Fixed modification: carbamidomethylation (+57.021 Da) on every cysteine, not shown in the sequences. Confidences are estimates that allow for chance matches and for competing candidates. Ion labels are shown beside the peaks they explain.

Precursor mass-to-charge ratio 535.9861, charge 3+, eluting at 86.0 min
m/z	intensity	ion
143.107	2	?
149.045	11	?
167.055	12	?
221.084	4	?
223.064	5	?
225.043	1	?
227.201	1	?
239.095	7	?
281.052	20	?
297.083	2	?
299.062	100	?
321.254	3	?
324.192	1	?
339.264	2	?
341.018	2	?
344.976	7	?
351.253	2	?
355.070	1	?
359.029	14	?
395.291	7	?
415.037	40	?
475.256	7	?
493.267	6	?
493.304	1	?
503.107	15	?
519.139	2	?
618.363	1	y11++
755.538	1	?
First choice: LSGILGIFQKMIASK 60%; or another sequence or form 40%
Observed mass: 1604.936 Da

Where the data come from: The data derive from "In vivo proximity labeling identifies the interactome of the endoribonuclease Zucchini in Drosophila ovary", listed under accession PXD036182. The sample comes from Drosophila melanogaster. The sample: material: ovary; genotype: transgenic Zucchini-TurboID; treatment: bait: Zucchini-TurboID; extract: streptavidin-enriched biotinylated peptides. Digestion protease: trypsin. Instrument: Orbitrap Eclipse, HCD.